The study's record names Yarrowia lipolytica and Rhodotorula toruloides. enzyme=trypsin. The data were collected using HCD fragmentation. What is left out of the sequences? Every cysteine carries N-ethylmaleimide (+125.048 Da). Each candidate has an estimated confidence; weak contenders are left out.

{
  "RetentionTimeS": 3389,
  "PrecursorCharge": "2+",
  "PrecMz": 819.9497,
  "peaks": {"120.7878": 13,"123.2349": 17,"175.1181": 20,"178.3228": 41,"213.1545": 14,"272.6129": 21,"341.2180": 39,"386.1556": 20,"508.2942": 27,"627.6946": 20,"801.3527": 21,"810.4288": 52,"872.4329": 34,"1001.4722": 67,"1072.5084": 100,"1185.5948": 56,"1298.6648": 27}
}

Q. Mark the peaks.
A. {"y1": 175.1181, "y4": 508.2942, "y7": 872.4329, "y8": 1001.4722, "y9": 1072.5084, "y10": 1185.5948, "y11": 1298.6648, "b3": 341.2180}

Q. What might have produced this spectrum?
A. IVQLLAESYNPHVR
Conf.: near certain, 99%
Next best: -

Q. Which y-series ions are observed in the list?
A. y1, y4, y7, y8, y9, y10 and y11.